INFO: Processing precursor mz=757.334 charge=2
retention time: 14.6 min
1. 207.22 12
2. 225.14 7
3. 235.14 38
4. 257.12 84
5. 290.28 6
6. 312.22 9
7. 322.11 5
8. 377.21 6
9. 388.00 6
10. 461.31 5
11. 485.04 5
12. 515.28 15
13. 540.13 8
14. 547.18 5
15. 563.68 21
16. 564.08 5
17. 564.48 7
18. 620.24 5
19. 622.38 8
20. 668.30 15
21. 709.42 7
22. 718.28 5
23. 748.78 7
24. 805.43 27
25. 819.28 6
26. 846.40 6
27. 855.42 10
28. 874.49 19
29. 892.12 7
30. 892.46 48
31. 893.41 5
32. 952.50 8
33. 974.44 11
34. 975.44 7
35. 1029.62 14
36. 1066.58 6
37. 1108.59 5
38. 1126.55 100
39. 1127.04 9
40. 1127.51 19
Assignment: AGQMPHSHQYSDR [0.99]
PTMs: none
Monoisotopic mass: 1512.6528 Da
Backbone bonds with an ion: 9 of 12
Protein match: Dual specificity tyrosine-phosphorylation-regulated kinase 1A (DYRK1A, Q13627)
Stretches of unproven order: A1-Q3, D12-R13
Annotated peaks: 257.12 b_3, 290.28 y_2, 377.21 y_3, 515.28 y_8²⁺, 540.13 y_4, 563.68 y_9²⁺, 622.38 b_6, 668.30 y_5, 709.42 b_7, 805.43 y_6, 846.40 b_8, 874.49 y_7-H2O, 892.46 y_7, 893.41 y_7+i, 974.44 b_9, 975.44 b_9+i, 1029.62 y_8, 1108.59 y_9-H2O, 1126.55 y_9

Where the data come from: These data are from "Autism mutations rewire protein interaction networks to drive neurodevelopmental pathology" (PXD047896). Species of origin: Homo sapiens. Conditions of this sample: method: Orbitrap Fusion Lumos, label-free. Proteolytic enzyme: trypsin. Spectra were acquired by HCD fragmentation. Fragment m/z values are accurate only to about 0.5.